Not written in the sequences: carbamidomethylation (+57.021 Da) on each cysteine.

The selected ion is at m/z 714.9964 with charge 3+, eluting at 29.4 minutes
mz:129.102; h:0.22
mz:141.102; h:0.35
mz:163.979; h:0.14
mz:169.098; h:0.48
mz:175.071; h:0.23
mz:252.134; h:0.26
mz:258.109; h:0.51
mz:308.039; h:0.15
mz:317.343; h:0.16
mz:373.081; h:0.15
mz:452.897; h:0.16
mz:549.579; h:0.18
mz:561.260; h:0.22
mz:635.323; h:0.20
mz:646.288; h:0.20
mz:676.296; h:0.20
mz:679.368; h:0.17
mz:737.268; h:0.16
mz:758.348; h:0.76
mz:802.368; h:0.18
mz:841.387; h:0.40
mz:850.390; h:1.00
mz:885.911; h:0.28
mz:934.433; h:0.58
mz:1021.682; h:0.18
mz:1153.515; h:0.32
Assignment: SSTPAPSPQHTTDSNSAQMAK [high, 90%]
Modifications: none | Formula: C86H139N27O35S | Monoisotopic mass: 2141.9648 Da | Precursor mass error: +1.2 ppm | Explained intensity: 68% | Bonds covered: 7 of 20 | Precursor neutral mass: 2141.967 Da | Residues whose order the peaks leave open: P6-S7, P8-H10, T11-N15, S16-K21
Matched peaks: 129.102 (y1-H2O), 141.102 (int. PA-CO), 169.098 (int. PA), 175.071 (b2), 258.109 (b3-H2O), 635.323 (y6), 758.348 (y14++), 841.387 (y16-H2O++), 850.390 (y16++), 885.911 (y17++), 934.433 (y18++), 1153.515 (y11)

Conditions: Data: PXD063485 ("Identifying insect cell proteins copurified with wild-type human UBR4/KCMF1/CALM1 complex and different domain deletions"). Material from Trichoplusia ni was analysed. The sample: strain: High Five cells; material: purified recombinant human UBR4/KCMF1/CALM1 complex with copurified insect proteins; extract: HisTrap affinity and size-exclusion purification. Peptides were produced with trypsin as the protease. MS instrument: Orbitrap Exploris 480 | fragmentation: HCD.